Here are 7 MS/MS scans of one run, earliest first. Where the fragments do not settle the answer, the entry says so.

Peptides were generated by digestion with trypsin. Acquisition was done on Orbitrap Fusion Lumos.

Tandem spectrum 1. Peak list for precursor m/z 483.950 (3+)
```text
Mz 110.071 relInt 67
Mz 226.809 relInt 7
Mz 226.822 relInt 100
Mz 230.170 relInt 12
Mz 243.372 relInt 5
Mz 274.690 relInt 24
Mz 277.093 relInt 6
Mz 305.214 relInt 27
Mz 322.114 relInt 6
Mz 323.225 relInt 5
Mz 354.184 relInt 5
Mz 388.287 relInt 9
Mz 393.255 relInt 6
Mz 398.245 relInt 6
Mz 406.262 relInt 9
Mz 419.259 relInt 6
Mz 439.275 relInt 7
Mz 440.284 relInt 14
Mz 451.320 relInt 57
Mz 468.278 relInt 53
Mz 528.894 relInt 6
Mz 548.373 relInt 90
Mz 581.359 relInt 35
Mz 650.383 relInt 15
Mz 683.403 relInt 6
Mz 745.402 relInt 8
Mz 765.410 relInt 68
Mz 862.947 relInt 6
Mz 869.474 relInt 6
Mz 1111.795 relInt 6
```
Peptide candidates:
1. [TMTpro]-YLS[Dehydrated]DHPK[TMTpro]: 45%
2. [TMTpro]-YLSD[Dehydrated]HPK[TMTpro]: 40%
Same sequence; the site is what is uncertain.
Ion assignments (first sequence):
110.071 H immonium
274.690 y2++
305.214 whole tag
322.114 S[Dehydrated]DH internal
440.284 a1
451.320 y1
468.278 b1
548.373 y2
581.359 b2
650.383 b3
765.410 b4
869.474 y5

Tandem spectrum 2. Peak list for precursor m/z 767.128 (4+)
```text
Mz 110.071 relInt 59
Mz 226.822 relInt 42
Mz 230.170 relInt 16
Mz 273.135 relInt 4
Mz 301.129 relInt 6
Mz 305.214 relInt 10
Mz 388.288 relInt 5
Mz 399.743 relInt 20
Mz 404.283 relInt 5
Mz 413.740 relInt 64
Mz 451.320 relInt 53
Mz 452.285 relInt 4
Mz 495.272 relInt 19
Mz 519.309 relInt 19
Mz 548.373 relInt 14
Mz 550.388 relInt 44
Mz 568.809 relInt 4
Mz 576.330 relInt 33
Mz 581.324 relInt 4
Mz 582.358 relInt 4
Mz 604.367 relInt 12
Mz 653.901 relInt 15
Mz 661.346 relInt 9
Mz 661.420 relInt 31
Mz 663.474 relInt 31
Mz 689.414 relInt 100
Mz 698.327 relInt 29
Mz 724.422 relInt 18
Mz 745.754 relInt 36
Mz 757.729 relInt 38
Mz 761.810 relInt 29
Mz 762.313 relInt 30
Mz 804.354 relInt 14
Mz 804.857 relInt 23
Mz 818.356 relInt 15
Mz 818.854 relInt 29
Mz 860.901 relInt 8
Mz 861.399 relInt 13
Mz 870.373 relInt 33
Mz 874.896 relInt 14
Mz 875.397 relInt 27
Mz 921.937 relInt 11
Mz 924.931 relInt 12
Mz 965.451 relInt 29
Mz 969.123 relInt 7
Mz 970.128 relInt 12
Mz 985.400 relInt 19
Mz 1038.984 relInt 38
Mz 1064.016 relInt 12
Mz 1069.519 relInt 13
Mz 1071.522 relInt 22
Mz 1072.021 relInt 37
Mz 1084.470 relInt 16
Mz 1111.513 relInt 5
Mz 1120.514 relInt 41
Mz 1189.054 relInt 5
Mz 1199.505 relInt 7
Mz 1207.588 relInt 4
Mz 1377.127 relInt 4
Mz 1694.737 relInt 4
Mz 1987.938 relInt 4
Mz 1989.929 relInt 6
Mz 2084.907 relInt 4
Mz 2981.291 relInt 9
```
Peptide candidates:
1. [TMTpro]-VDGLHYFSD[Dehydrated]NK[TMTpro]DVDGDQTYMR: 75%
2. [TMTpro]-VDGLHYFS[Dehydrated]DNK[TMTpro]DVDGDQTYMR: 5%
3. [TMTpro]-VDGLHYFSDNK[TMTpro]D[Dehydrated]VDGDQTYMR: 5%
Same sequence; the site is what is uncertain.
Ion assignments (first sequence):
110.071 H immonium
273.135 HY-CO internal
301.129 HY internal
305.214 whole tag
404.283 b1
413.740 b5++
495.272 b6++
519.309 b2
568.809 b7++
576.330 b3
661.346 b12+++
661.420 a4
689.414 b4
698.327 y5
870.373 y7
921.937 y13++
965.451 y14++
985.400 y8
1038.984 y15++
1084.470 y9
1111.513 y16-H2O++
1120.514 y16++
1189.054 y17++
1199.505 y10

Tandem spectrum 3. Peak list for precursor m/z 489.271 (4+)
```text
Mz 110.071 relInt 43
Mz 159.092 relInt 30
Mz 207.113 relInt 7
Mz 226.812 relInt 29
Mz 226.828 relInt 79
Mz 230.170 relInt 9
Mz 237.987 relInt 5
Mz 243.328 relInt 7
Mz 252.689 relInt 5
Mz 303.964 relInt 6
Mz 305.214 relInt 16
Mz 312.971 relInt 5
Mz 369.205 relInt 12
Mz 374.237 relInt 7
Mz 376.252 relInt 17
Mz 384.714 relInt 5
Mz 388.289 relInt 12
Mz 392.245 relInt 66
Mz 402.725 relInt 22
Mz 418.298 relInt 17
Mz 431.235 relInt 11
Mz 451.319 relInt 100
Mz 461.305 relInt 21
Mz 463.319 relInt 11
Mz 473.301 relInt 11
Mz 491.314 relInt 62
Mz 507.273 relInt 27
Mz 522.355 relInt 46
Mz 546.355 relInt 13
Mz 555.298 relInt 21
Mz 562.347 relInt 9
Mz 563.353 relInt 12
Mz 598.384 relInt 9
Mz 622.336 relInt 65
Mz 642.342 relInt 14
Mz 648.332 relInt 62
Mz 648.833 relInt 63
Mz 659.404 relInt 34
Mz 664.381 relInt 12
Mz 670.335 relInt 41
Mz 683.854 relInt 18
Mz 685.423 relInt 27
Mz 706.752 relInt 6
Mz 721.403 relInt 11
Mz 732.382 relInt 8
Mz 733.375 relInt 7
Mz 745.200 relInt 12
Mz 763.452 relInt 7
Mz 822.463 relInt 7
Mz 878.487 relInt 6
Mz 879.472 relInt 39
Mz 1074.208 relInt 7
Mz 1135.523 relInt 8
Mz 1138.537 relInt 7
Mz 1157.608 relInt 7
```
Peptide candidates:
1. [TMTpro]-SVPAWLEADHAK[TMTpro] with a sodium ion in place of a proton (+21.982 Da); the site is not settled: 90%
Ion assignments:
110.071 H immonium
159.092 W immonium
305.214 whole tag
392.245 b1
451.319 y1
463.319 a2
473.301 b2-H2O
491.314 b2
522.355 y2
555.298 y7++
648.332 y8++
648.833 y8++ isotope
659.404 b4
683.854 y9++
732.382 y10++

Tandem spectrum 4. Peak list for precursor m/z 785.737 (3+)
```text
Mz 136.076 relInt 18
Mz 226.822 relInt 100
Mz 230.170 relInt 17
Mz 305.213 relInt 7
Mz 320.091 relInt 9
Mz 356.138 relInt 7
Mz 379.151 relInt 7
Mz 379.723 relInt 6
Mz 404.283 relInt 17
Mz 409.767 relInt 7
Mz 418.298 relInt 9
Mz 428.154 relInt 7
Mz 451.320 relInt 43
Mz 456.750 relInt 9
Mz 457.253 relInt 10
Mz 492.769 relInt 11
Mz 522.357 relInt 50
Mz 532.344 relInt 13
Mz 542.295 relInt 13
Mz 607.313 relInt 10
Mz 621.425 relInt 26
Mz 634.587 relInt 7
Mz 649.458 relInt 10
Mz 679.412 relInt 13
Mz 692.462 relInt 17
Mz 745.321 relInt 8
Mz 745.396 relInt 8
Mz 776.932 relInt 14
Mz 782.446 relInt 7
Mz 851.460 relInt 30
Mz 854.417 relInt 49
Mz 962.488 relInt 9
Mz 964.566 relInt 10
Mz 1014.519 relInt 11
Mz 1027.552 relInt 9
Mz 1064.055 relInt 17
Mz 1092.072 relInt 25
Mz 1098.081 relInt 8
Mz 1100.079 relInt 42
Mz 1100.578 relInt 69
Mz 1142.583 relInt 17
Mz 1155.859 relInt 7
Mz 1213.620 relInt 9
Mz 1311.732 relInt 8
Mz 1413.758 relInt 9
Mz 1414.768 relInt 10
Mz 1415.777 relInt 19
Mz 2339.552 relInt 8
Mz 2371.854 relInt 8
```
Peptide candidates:
1. [TMTpro]-VQFGDYQAN[Deamidated]GM[Oxidation]MAVAK[TMTpro]: 85%
Share of listed intensity explained: 35%; Order taken from the database: G4-D5, G10-M12
Ion assignments:
136.076 Y immonium
305.213 whole tag
320.091 N[Deamidated]GM[Oxidation] internal
404.283 b1
451.320 y1
522.357 y2
532.344 b2
607.313 y9++
621.425 y3
679.412 b3
692.462 y4
851.460 b5
1014.519 b6
1027.552 y7
1142.583 b7
1213.620 b8

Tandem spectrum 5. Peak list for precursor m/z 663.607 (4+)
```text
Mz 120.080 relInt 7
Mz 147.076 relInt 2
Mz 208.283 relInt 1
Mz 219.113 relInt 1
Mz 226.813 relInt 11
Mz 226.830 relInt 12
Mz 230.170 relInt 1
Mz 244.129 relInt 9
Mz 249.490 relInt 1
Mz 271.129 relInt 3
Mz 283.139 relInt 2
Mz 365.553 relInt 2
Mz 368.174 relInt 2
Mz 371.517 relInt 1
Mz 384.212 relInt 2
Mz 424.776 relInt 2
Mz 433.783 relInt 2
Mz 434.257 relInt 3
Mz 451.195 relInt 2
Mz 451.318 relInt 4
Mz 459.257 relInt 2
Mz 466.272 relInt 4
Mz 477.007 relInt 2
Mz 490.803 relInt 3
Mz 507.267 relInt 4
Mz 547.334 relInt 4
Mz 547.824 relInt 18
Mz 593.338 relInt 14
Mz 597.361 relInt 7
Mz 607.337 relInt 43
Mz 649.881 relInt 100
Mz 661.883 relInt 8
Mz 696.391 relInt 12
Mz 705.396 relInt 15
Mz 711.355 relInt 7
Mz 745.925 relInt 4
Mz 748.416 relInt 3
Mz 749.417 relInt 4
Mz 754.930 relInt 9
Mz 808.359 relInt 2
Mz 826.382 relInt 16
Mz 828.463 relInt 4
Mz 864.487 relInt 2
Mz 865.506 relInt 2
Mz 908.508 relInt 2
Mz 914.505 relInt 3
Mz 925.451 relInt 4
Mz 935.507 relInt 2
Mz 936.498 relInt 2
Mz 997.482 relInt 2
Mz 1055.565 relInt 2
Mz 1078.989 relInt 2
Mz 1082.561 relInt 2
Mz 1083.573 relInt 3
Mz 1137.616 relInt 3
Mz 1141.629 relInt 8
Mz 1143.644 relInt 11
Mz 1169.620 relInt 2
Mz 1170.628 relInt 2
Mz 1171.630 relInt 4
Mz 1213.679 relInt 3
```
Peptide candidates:
1. [TMTpro]-EK[TMTpro]NNVESVFAVN[Deamidated]GFGFAGR: 90%
Share of listed intensity explained: 30%; Order taken from the database: G13-F14, G15-R19
Ion assignments:
120.080 F immonium
424.776 b2-H2O++
433.783 b2++
434.257 b1
490.803 b3++
507.267 y5
547.824 b4++
597.361 b5++
661.883 b6++
696.391 b7-H2O++
705.396 b7++
711.355 y7
745.925 b8-H2O++
754.930 b8++
826.382 y8
828.463 b9++
925.451 y9

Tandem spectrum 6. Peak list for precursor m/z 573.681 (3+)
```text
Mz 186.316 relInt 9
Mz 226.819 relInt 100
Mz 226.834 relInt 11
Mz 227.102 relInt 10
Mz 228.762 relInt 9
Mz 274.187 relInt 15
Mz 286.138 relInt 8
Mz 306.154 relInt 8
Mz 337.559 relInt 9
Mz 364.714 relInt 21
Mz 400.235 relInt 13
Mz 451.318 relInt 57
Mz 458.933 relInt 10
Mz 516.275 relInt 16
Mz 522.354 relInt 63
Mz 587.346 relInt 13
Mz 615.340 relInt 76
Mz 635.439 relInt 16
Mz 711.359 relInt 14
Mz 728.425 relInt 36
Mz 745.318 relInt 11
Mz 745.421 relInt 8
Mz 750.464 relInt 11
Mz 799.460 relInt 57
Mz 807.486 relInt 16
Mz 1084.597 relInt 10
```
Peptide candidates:
1. [TMTpro]-N[Ammonia-loss]NVLALGDLAK[TMTpro]: 35%
2. [TMTpro]-NN[Ammonia-loss]VLALGDLAK[TMTpro]: 35%
Same sequence; the site is what is uncertain.
Ion assignments (first sequence):
286.138 LGD internal
451.318 y1
516.275 b2
522.354 y2
587.346 a3
615.340 b3
635.439 y3
728.425 b4
750.464 y4
799.460 b5
807.486 y5
1084.597 b8

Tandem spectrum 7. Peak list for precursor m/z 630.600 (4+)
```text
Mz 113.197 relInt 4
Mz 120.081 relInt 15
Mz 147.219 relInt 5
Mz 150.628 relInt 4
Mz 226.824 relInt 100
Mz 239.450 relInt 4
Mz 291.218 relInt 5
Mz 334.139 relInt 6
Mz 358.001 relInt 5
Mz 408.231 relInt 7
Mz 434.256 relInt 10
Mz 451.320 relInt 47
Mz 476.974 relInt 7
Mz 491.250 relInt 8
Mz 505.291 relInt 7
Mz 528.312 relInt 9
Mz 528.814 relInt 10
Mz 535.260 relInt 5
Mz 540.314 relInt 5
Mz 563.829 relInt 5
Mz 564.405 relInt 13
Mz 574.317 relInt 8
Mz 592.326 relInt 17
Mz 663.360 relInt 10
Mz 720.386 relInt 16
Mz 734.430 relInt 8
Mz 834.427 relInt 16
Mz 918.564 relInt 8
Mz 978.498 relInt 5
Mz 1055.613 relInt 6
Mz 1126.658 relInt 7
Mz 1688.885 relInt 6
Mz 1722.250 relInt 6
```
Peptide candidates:
1. [TMTpro]-EASAGNFADLLAHSD[Dehydrated]GLIK[TMTpro]: 55%
2. [TMTpro]-EASAGNFADLLAHS[Dehydrated]DGLIK[TMTpro]: 30%
Same sequence; the site is what is uncertain.
Ion assignments (first sequence):
120.081 F immonium
334.139 FAD internal
434.256 b1
451.320 y1
505.291 b2
528.312 y7++
528.814 y7++ isotope
563.829 y8++
564.405 y2
574.317 b3-H2O
592.326 b3
663.360 b4
720.386 b5
734.430 y11++
834.427 b6
918.564 y6
978.498 b17++
1055.613 y7
1126.658 y8
1688.885 b14